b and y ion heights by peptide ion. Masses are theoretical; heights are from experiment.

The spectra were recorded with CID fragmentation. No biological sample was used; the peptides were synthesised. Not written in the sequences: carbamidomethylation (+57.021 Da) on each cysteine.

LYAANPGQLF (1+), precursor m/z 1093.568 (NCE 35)
* 533.272 [4] b5
* 561.303 [100] y5
* 630.325 [2] b6
* 675.346 [16] y6
* 687.346 [3] b7
* 746.383 [4] y7
* 815.405 [37] b8
* 817.420 [7] y8
* 928.489 [71] b9

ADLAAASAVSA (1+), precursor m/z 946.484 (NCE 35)
* 513.267 [3] b6
* 576.299 [1] y7
* 600.299 [4] b7
* 671.336 [19] b8
* 760.420 [2] y9
* 770.404 [100] b9
* 857.436 [60] b10
* 875.447 [2] y10

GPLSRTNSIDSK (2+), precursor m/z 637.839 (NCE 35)
* 234.145 [33] y2
* 349.172 [9] y3
* 462.256 [2] y4
* 504.259 [2] y9 2+
* 511.299 [4] b5
* 521.270 [2] b10 2+
* 549.288 [4] y5
* 560.801 [1] y10 2+
* 564.786 [2] b11 2+
* 609.328 [2] y11 2+
* 612.346 [2] b6
* 663.331 [2] y6
* 726.389 [4] b7
* 764.378 [4] y7
* 813.421 [5] b8
* 920.480 [1] y8
* 926.505 [20] b9
* 1007.512 [5] y9
* 1041.532 [100] b10
* 1120.596 [1] y10
* 1128.564 [12] b11

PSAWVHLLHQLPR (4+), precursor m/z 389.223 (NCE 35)
* 136.589 [2] y2 2+
* 175.119 [15] y1
* 185.092 [5] b2
* 255.157 [2] y6 3+
* 256.129 [3] b3
* 257.161 [18] y4 2+
* 272.172 [40] y2
* 292.852 [2] y7 3+
* 325.690 [26] y5 2+
* 338.538 [39] y8 3+
* 339.672 [26] b6 2+
* 347.859 [24] b9 3+
* 371.561 [30] y9 3+
* 382.232 [15] y6 2+
* 385.256 [5] y3
* 396.214 [7] b7 2+
* 428.240 [21] b11 3+
* 433.588 [28] y10 3+
* 438.774 [24] y7 2+
* 442.208 [8] b4
* 452.756 [7] b8 2+
* 457.267 [38] y11 3+
* 460.591 [5] b12 3+
* 486.277 [100] y12 3+
* 507.304 [34] y8 2+
* 513.314 [21] y4
* 521.285 [30] b9 2+
* 541.277 [6] b5
* 556.838 [24] y9 2+
* 585.314 [19] b10 2+
* 641.856 [5] b11 2+
* 650.373 [32] y5
* 678.336 [2] b6
* 685.396 [1] y11 2+
* 763.457 [2] y6
* 791.420 [3] b7
* 876.541 [1] y7
* 904.504 [4] b8

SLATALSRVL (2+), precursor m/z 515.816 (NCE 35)
* 201.123 [10] b2
* 231.170 [35] y2
* 272.160 [8] b3
* 329.716 [1] y6 2+
* 373.208 [9] b4
* 380.240 [1] y7 2+
* 387.271 [30] y3
* 400.735 [64] b8 2+
* 415.758 [9] y8 2+
* 444.245 [18] b5
* 450.269 [90] b9 2+
* 472.300 [4] y9 2+
* 474.303 [40] y4
* 557.329 [17] b6
* 587.388 [47] y5
* 644.361 [16] b7
* 658.425 [22] y6
* 759.472 [19] y7
* 800.462 [100] b8
* 830.509 [22] y8
* 899.531 [33] b9

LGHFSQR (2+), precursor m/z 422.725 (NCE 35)
* 175.119 [2] y1
* 303.178 [1] y2
* 308.172 [13] b3
* 337.672 [100] y5 2+
* 366.183 [25] y6 2+
* 390.210 [20] y3
* 455.240 [4] b4
* 537.278 [36] y4
* 670.331 [1] b6
* 674.337 [3] y5
* 731.358 [2] y6

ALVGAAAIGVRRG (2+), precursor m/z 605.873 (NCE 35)
* 185.128 [18] b2
* 232.140 [10] y2
* 284.197 [6] b3
* 329.211 [7] y6 2+
* 341.218 [15] b4
* 364.730 [9] y7 2+
* 388.242 [7] y3
* 400.248 [10] y8 2+
* 412.255 [30] b5
* 435.767 [19] y9 2+
* 464.278 [39] y10 2+
* 483.293 [42] b6
* 487.310 [10] y4
* 490.306 [9] b11 2+
* 513.812 [90] y11 2+
* 544.331 [30] y5
* 554.330 [55] b7
* 568.357 [100] b12 2+
* 570.354 [46] y12 2+
* 657.415 [13] y6
* 667.414 [10] b8
* 724.435 [16] b9
* 728.453 [27] y7
* 799.490 [30] y8
* 823.504 [12] b10
* 870.527 [13] y9
* 927.548 [33] y10
* 979.605 [15] b11
* 1026.617 [10] y11

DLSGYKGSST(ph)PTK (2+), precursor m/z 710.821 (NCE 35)
* 345.213 [5] y3
* 536.235 [2] b5
* 538.718 [4] b10 2+
* 553.250 [1] y10 2+
* 596.766 [5] y11 2+
* 613.259 [2] y5
* 637.769 [1] b12 2+
* 653.308 [100] y12 2+
* 664.330 [2] b6
* 757.313 [4] y7
* 808.384 [1] b8
* 885.408 [2] y8
* 1076.430 [1] b10

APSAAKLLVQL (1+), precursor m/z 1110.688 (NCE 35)
* 327.166 [1] b4
* 398.203 [2] b5
* 526.298 [8] b6
* 639.382 [15] b7
* 713.492 [4] y6
* 752.466 [36] b8
* 784.529 [3] y7
* 851.535 [100] b9
* 855.566 [2] y8
* 942.598 [5] y9
* 979.594 [80] b10

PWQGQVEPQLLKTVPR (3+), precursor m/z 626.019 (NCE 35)
* 272.172 [2] y2
* 284.139 [27] b2
* 371.240 [2] y3
* 412.198 [9] b3
* 413.779 [3] y7 2+
* 469.219 [1] b4
* 472.288 [9] y4
* 526.335 [27] y9 2+
* 590.856 [12] y10 2+
* 597.278 [6] b5
* 600.383 [11] y5
* 640.390 [13] y11 2+
* 696.346 [12] b6
* 704.420 [5] y12 2+
* 713.467 [4] y6
* 732.930 [83] y13 2+
* 753.409 [1] b13 2+
* 796.960 [100] y14 2+
* 825.389 [16] b7
* 826.551 [2] y7
* 851.470 [2] b15 2+
* 889.999 [8] y15 2+
* 1050.500 [4] b9
* 1051.662 [9] y9
* 1180.705 [2] y10

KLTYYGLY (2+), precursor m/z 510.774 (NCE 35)
* 182.081 [30] y1
* 242.186 [3] b2
* 295.165 [4] y2
* 343.234 [6] b3
* 352.187 [5] y3
* 420.237 [7] b7 2+
* 669.361 [13] b5
* 678.313 [7] y5
* 726.382 [10] b6
* 779.361 [6] y6
* 839.466 [100] b7

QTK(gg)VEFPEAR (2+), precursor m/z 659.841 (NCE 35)
* 230.114 [1] b2
* 246.156 [15] y2
* 375.199 [4] y3
* 472.251 [100] y4
* 472.745 [13] b7 2+
* 537.267 [3] b8 2+
* 545.288 [21] y8 2+
* 571.320 [6] b4
* 572.785 [3] b9 2+
* 595.812 [10] y9 2+
* 619.320 [59] y5
* 700.362 [4] b5
* 748.362 [62] y6
* 847.431 [37] y7
* 944.484 [2] b7
* 1073.526 [3] b8
* 1089.569 [3] y8
* 1144.563 [1] b9